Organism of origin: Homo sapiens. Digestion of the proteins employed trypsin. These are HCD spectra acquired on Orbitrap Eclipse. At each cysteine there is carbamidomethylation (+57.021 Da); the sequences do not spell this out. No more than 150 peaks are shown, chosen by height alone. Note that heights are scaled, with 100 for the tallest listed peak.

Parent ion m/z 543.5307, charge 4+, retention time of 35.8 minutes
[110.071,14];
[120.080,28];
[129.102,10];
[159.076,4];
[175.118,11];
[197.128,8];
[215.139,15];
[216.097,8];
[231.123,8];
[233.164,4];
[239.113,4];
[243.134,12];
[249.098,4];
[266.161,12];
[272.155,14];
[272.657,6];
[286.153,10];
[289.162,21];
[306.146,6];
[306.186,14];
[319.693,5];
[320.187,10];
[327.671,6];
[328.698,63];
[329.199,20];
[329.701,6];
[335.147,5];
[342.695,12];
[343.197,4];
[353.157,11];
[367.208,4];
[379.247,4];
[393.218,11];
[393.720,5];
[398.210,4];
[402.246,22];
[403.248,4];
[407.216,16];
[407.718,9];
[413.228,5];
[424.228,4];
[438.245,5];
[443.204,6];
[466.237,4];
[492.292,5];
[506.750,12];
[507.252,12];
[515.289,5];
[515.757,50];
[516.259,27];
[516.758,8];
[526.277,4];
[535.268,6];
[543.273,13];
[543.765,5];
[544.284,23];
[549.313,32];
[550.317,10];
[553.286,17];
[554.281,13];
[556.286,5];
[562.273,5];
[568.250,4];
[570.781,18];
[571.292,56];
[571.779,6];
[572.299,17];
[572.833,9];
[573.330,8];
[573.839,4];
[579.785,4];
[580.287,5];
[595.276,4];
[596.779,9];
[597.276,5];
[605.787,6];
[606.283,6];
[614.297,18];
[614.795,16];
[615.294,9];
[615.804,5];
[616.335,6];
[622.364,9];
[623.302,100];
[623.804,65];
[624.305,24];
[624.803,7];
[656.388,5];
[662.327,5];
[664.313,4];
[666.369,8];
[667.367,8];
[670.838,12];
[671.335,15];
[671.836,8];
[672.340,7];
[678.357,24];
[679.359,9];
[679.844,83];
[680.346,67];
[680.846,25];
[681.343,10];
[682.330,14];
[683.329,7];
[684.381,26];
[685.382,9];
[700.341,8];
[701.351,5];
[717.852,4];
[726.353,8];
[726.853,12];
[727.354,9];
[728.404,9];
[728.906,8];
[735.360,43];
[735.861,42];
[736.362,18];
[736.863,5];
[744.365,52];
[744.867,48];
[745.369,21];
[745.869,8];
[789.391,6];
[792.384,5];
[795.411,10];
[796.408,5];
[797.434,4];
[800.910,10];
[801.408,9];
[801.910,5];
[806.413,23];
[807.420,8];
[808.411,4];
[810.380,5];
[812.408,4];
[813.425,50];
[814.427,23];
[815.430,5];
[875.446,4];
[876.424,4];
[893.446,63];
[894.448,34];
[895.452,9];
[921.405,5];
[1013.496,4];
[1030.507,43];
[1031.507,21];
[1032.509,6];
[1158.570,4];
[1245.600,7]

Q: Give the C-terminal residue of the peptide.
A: Arginine, i.e. R.

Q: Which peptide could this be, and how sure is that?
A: KHTGFLEISQHSQEFINR
Certainty: very high, 99%

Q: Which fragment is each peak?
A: 110.07 [immonium H] | 120.08 [immonium F] | 159.08 [int(TG)] | 175.12 [y1] | 215.14 [int(LE-CO)] | 216.10 [int(SQ)] | 239.11 [int(HT)] | 243.13 [int(LE)] | 266.16 [b2] | 286.15 [b5(2+)] | 289.16 [y2] | 306.15 [int(TGF)] | 335.15 [int(SQH-H2O)] | 342.70 [b6(2+)] | 343.20 [b6(2+) iso1] | 353.16 [int(SQH)] | 367.21 [b3] | 398.21 [b7-H2O(2+)] | 402.25 [y3] | 403.25 [y3 iso1] | 407.22 [b7(2+)] | 407.72 [b7(2+) iso1] | 424.23 [b4] | 443.20 [int(HTGF)] | 466.24 [int(ISQH)] | 506.75 [y8-H2O(2+)] | 507.25 [y8-H2O(2+) iso1] | 515.76 [y8(2+)] | 516.26 [y8(2+) iso1] | 516.76 [y8(2+) iso2] | 549.31 [y4] | 550.32 [y4 iso1] | 553.29 [b5-H2O] | 570.78 [y9-H2O(2+)] | 579.79 [y9(2+)] | 580.29 [y9(2+) iso1] | 614.30 [y10-H2O(2+)] | 614.80 [y10-H2O(2+) iso1] | 615.29 [y10-H2O(2+) iso2] | 623.30 [y10(2+)] | 623.80 [y10(2+) iso1] | 624.31 [y10(2+) iso2] | 624.80 [y10(2+) iso3] | 656.39 [a6] | 666.37 [b6-H2O] | 670.84 [y11-H2O(2+)] | 671.34 [y11-NH3(2+)] | 671.84 [y11-NH3(2+) iso1] | 672.34 [y11-NH3(2+) iso2] | 678.36 [y5] | 679.36 [y5 iso1] | 679.84 [y11(2+)] | 680.35 [y11(2+) iso1] | 680.85 [y11(2+) iso2] | 681.34 [y11(2+) iso3] | 684.38 [b6] | 685.38 [b6 iso1] | 735.36 [y12-H2O(2+)] | 735.86 [y12-H2O(2+) iso1] | 736.36 [y12-H2O(2+) iso2] | 736.86 [y12-H2O(2+) iso3] | 744.37 [y12(2+)] | 744.87 [y12(2+) iso1] | 745.37 [y12(2+) iso2] | 745.87 [y12(2+) iso3] | 789.39 [y6-NH3] | 795.41 [b7-H2O] | 796.41 [b7-H2O iso1] | 800.91 [y13(2+)] | 801.41 [y13(2+) iso1] | 801.91 [y13(2+) iso2] | 806.41 [y6] | 807.42 [y6 iso1] | 813.43 [b7] | 814.43 [b7 iso1] | 815.43 [b7 iso2] | 876.42 [y7-NH3] | 893.45 [y7] | 894.45 [y7 iso1] | 895.45 [y7 iso2] | 1030.51 [y8] | 1031.51 [y8 iso1] | 1032.51 [y8 iso2] | 1158.57 [y9] | 1245.60 [y10]

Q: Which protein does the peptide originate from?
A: tRNA methyltransferase 10 homolog C (TRMT10C, Q7L0Y3), residues 380 to 397.

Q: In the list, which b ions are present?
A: b2, b3, b4, b5, b6 and b7.

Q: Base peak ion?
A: m/z: 623.302 | Ion: y10(2+) | Description: the last 10 residues (SQHSQEFINR), charge 2+